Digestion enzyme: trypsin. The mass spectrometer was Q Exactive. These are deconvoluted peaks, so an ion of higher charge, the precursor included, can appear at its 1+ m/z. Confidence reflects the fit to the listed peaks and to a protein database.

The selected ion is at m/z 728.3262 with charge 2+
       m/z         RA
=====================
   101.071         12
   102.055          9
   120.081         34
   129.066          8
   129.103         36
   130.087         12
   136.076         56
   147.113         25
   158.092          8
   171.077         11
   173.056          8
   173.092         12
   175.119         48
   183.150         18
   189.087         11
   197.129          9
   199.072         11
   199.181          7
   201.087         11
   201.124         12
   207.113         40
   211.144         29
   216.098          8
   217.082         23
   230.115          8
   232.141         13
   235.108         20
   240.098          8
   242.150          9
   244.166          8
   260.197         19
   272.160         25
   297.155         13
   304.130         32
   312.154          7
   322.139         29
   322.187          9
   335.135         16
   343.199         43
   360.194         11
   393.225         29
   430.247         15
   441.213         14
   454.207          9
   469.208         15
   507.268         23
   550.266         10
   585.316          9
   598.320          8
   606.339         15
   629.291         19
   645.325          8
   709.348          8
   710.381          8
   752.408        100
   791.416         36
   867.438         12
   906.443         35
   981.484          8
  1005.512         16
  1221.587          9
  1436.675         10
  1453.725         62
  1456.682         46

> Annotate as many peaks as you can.
imm. F = 120.081, imm. Y = 136.076, y1-17 = 158.092, b2 = 173.056, y1 = 175.119, y2 = 322.187, internal PYV = 360.194, y3 = 393.225, y6 = 752.408, y7 = 867.438, y8 = 981.484

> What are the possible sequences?
DGSTNNDPYVAFR
Probability: 99%

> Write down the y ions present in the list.
y1, y2, y3, y6, y7 and y8.

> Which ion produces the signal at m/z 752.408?
m/z 752.408 is y6: the last 6 residues (PYVAFR), charge 1+.

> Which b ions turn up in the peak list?
b2.